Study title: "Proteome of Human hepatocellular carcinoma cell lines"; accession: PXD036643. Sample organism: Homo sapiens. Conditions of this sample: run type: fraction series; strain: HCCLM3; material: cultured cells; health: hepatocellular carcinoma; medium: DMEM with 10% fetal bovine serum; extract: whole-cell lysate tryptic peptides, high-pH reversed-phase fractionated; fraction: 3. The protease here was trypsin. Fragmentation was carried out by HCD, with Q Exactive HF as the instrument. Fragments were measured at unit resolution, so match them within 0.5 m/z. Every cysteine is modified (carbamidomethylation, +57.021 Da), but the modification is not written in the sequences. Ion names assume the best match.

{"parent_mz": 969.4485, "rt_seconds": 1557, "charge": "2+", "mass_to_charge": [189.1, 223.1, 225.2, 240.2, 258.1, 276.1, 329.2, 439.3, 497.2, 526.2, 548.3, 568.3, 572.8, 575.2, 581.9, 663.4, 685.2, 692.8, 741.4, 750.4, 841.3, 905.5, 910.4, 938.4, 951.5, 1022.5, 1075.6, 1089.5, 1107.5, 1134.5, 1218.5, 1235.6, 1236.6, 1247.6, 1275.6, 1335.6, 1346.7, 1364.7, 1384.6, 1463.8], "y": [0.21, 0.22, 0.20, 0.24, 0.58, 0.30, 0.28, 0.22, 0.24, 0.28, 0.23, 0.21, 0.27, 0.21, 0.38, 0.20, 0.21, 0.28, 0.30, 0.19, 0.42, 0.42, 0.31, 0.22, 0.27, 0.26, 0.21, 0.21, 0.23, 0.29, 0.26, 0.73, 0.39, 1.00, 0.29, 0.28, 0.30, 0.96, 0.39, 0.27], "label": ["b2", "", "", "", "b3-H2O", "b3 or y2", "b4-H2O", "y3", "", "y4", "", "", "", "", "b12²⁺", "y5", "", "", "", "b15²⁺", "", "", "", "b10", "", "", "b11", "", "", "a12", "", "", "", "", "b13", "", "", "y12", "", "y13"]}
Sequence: TSSAQVEGGVHSLHSYEK and a sodium ion in place of a proton (+21.982 Da), position not fixed by the fragments
Conf.: 90%
Protein: Inosine-5'-monophosphate dehydrogenase 2 (IMPDH2, P12268) | Residues: 494-511